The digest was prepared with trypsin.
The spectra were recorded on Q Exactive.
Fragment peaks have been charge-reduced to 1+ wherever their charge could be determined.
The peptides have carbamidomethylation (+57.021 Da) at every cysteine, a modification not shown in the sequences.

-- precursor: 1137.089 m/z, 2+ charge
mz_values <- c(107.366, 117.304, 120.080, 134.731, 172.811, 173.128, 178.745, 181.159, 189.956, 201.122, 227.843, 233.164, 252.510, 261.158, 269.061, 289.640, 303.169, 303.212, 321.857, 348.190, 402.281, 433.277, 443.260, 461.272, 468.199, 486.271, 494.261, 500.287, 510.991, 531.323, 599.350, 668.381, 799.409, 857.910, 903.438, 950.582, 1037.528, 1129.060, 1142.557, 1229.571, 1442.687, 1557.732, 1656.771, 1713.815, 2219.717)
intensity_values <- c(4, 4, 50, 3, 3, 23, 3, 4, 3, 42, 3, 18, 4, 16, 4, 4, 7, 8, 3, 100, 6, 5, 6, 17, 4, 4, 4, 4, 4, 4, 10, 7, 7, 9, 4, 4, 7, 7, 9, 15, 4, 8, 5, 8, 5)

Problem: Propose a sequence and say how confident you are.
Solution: SIFIVGVDNVSSQQMHEVRK (99%)

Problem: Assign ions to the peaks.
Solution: 348.19 = b3 | 120.08 = Imm-F | 201.12 = b2 | 173.13 = a2 | 233.16 = int. IF-CO | 461.27 = b4 | 261.16 = int. IF | 599.35 = b6-H2O | 1142.56 = y9 | 303.21 = y2 | 1557.73 = y13 | 1713.82 = y15 | 668.38 = y5 | 799.41 = y6 | 1037.53 = y8-H2O | 443.26 = b4-H2O | 402.28 = y3 | 433.28 = a4 | 531.32 = y4

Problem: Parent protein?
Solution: 60S acidic ribosomal protein P0 (DASC09_061210, A0AAV5QWH3, Saccharomycopsis crataegensis), residues 24 to 43.

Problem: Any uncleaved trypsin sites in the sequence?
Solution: n = 1; after R19.

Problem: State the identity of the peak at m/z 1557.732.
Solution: The peak at m/z 1557.732 belongs to y13, i.e. the last 13 residues (DNVSSQQMHEVRK), charge 1+.